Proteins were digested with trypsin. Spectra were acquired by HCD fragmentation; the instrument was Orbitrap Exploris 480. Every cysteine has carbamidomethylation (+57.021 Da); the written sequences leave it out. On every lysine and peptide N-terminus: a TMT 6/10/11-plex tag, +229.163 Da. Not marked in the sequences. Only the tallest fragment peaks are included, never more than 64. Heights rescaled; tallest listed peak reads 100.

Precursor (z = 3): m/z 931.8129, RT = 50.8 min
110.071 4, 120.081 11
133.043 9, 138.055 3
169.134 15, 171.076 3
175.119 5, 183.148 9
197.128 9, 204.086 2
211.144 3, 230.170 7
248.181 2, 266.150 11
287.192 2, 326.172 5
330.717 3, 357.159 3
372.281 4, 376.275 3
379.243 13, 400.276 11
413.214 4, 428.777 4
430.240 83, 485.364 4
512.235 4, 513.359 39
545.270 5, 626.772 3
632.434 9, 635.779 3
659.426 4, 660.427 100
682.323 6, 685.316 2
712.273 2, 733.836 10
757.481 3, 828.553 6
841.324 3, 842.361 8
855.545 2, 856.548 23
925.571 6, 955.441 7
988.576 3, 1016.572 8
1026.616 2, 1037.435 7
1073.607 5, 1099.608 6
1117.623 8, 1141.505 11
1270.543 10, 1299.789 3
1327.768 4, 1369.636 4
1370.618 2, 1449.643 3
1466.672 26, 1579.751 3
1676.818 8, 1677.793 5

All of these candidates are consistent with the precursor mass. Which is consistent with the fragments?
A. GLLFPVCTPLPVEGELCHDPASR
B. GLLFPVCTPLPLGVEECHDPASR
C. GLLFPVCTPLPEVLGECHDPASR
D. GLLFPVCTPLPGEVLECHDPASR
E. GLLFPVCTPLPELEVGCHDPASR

Chosen: A (GLLFPVCTPLPVEGELCHDPASR).

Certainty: high
Labelled peaks: 660.43: b4, 430.24: y4, 513.36: b3, 1466.67: y13, 856.55: b6, 169.13: int(PV-CO), 1141.51: y10, 120.08: imm F, 400.28: b2, 1270.54: y11, 733.84: y13²⁺, 197.13: int(PV), 133.04: imm C(cam), 632.43: a4, 183.15: int(PL-CO), 1016.57: b7, 1117.62: b8, 1676.82: y15, 842.36: y7, 230.17: intact tag, 955.44: y8, 828.55: a6, 682.32: y6, 1099.61: b8-H2O, 326.17: int(PVE), 545.27: y5, 175.12: y1, 512.24: int(PVEGE), 1327.77: b10, 485.36: a3, 110.07: imm H, 413.21: y4-NH3, 372.28: a2, 757.48: b5, 635.78: y11²⁺, 357.16: int(PVC), 211.14: int(PL), 1449.64: y13-NH3, 626.77: y11-H2O²⁺, 1579.75: y14, 685.32: y12²⁺, 287.19: b1